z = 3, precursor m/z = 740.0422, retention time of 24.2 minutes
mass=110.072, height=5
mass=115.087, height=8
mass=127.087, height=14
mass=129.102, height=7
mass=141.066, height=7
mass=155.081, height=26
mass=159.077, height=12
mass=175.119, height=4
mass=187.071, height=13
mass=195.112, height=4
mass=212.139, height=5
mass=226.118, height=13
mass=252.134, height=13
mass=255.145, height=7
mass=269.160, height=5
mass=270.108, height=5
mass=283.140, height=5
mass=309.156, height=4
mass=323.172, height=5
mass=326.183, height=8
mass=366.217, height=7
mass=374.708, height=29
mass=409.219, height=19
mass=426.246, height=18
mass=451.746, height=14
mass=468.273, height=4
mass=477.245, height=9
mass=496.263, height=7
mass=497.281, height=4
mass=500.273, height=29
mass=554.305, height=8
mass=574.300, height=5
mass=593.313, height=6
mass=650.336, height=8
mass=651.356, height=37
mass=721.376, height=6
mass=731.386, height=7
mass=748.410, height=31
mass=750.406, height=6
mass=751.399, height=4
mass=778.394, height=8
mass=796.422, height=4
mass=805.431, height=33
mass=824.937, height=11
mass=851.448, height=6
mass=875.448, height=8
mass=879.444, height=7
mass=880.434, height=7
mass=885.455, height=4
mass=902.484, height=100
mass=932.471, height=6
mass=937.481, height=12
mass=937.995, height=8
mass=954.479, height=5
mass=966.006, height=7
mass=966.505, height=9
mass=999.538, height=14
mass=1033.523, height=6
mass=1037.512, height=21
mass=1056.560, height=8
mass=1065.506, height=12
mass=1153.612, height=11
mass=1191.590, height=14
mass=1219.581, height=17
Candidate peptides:
1. GETGPQGPRGQPGPPGPPGAPGPR 0.99
Mods: none; Molecular formula: C95H148N32O30; Monoisotopic mass: 2217.1039 Da; Bond coverage: 16 of 23; Order taken from the database: G1-E2, G4-Q6, P8-R9, G10-Q11, P21-P23
Annotation: 127.09 -> int. GP-CO, 155.08 -> int. GP, 159.08 -> a2+, 175.12 -> y1+, 187.07 -> b2+, 195.11 -> int. PP, 226.12 -> int. PQ, 252.13 -> int. PGP, 255.15 -> y2-NH3+, 270.11 -> b3-H2O+, 283.14 -> int. GPQ, 309.16 -> int. GPPG, 323.17 -> int. PPGA, 326.18 -> y7++, 374.71 -> y8++, 409.22 -> y4-NH3+, 426.25 -> y4+, 451.75 -> y10++, 477.25 -> int. PGPPGA, 497.28 -> y5+, 500.27 -> y11++, 554.31 -> y6+, 593.31 -> int. PQGPRG, 651.36 -> y7+, 731.39 -> y8-NH3+, 748.41 -> y8+, 796.42 -> y17++, 805.43 -> y9+, 824.94 -> y18++, 880.43 -> b9+, 885.46 -> y10-NH3+, 902.48 -> y10+, 966.01 -> y21++, 966.51 -> y21++ isotope, 999.54 -> y11+, 1037.51 -> a11+, 1056.56 -> y12+, 1065.51 -> b11+, 1153.61 -> y13+, 1191.59 -> a13+, 1219.58 -> b13+

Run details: Conditions of this sample: run type: standard. Precursors were fragmented using HCD. Source: synthetic peptides.